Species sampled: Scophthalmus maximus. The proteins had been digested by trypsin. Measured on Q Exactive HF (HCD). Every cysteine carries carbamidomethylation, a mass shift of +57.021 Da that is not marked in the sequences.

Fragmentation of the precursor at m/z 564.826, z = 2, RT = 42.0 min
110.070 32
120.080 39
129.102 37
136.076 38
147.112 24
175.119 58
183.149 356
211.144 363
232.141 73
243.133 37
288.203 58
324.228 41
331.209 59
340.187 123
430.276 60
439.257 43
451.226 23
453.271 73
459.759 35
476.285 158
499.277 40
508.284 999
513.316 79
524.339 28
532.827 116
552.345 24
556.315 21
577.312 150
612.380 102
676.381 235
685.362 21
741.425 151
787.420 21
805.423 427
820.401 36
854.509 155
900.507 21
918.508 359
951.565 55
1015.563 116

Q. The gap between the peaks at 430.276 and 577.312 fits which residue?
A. A difference of 147.036 is observed; it matches methionine (M) with oxidation, residue mass 147.035.

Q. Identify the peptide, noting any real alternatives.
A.
  LPLEVM[+15.9949]VVGR (prob. 99%)

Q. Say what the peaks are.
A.
175.119,y(1)
183.149,a(2)
211.144,b(2)
232.141,y(2)
243.133,LE internal
324.228,b(3)
331.209,y(3)
340.187,PLE internal
430.276,y(4)
439.257,PLEV internal
453.271,b(4)
459.759,y(8)++
476.285,y(9)-CH4SO++
499.277,y(9)-H2O++
508.284,y(9)++
513.316,y(5)-CH4SO
532.827,precursor-CH4SO++
552.345,b(5)
556.315,precursor-NH3++
577.312,y(5)
612.380,y(6)-CH4SO
676.381,y(6)
685.362,PLEVM[+15.9949]V internal
741.425,y(7)-CH4SO
787.420,y(7)-H2O
805.423,y(7)
854.509,y(8)-CH4SO
918.508,y(8)
951.565,y(9)-CH4SO
1015.563,y(9)

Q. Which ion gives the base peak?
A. m/z 508.284 is labelled y(9)++, which refers to the last 9 residues (PLEVMVVGR), charge 2+.